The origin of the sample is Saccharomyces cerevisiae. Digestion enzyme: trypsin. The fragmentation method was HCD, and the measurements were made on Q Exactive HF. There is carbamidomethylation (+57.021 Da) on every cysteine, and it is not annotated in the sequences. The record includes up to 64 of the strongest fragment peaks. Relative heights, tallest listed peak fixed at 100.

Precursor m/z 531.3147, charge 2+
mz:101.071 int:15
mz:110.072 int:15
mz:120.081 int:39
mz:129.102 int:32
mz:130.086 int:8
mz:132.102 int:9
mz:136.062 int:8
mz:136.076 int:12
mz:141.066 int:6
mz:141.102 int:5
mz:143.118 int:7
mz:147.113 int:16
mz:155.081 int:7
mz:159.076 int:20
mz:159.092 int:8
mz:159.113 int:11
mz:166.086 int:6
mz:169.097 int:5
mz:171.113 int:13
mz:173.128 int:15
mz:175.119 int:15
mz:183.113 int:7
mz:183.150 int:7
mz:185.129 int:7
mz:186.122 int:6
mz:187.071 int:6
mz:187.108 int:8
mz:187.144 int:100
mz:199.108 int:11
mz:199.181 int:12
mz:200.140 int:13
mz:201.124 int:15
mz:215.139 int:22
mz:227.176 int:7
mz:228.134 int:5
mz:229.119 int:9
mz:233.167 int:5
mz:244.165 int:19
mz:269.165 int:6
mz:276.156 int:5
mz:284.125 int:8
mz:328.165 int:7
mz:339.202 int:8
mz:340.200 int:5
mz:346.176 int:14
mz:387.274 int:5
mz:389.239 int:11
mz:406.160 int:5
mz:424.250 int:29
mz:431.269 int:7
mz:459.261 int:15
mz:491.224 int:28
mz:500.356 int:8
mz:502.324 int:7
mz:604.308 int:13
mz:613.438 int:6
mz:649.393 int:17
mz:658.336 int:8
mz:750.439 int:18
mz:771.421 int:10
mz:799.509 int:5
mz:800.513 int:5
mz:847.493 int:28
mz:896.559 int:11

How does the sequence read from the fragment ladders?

The precursor is at m/z 531.3147, its charge is 2+, and its neutral mass is 1060.615 Da.

y series (read from the C-terminus; start 19.018, water plus a proton):
y1 147.113: +128.095 = K
y2 276.156: +129.043 = E
y3 389.239: +113.083 = L/I
y4 502.324: +113.085 = L/I
y5 649.393: +147.069 = F
y6 750.439: +101.046 = T
y7 847.493: +97.054 = P
The gap from the last y ion to the whole peptide (MH+) is 214.13, which corresponds to a gap that may be L/I + T (this step gives no order)

These singly charged ions give only part of the sequence: <214.13>PTFLLEK. Leu and Ile weigh the same, so both are written L.

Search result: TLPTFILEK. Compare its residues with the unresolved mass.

TL accounts for the 214.13 gap (calc. 214.132).
Calculated mass 1060.617 Da; observed 1060.615 Da.

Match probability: 99%
Ion assignments: 147.113 = y1 | 276.156 = y2 | 389.239 = y3 | 502.324 = y4 | 649.393 = y5 | 750.439 = y6 | 847.493 = y7 | 424.250 = y7++ | 215.139 = b2 | 129.102 = y1-H2O | 130.086 = y1-NH3 | 187.144 = a2 | 328.165 = int PTF-H2O | 346.176 = int PTF | 459.261 = int LPTF | 120.081 = imm. F